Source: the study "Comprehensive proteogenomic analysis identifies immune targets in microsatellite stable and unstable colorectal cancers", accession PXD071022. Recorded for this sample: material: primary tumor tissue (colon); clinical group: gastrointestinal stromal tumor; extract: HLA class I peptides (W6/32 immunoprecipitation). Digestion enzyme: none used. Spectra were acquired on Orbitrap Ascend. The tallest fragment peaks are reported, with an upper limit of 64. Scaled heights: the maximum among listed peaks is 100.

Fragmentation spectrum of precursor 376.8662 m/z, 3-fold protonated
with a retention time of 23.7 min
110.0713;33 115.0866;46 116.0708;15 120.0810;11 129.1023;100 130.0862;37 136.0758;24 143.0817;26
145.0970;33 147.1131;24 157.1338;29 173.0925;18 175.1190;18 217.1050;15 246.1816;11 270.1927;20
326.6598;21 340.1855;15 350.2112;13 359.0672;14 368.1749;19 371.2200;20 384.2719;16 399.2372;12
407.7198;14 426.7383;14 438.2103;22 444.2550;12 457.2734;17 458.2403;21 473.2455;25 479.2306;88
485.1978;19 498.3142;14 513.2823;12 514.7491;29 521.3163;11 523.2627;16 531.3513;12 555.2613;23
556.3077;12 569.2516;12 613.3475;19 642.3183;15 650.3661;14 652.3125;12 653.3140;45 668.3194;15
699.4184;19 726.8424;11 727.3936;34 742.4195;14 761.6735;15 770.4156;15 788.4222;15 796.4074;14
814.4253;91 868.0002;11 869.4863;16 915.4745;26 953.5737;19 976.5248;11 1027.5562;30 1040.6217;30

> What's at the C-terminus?
Lysine (K).

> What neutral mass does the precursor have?
Taking the proton mass 1.00728 off the m/z and then multiplying by 3 gives 1127.577 Da.

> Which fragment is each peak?
immonium H 110.0713
a2 115.0866
y1-H2O 129.1023
y1-NH3 130.0862
b2 143.0817
y1 147.1131
y2 246.1816
b8-NH3++ 368.1749
y7++ 407.7198
int. SNVH 438.2103
y8++ 458.2403
y5 613.3475
y6 727.3936
y7-H2O 796.4074
y7 814.4253
y8 915.4745

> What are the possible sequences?
AAATSNVHMVK
ID confidence: confident

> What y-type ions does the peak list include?
y1, y2, y5, y6, y7 and y8.

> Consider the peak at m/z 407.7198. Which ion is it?
m/z: 407.7198 | Ion: y7++ | Description: the last 7 residues (SNVHMVK), charge 2+

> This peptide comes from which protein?
KN motif and ankyrin repeat domain-containing protein 2 (KANK2, Q63ZY3), residues 393 to 403.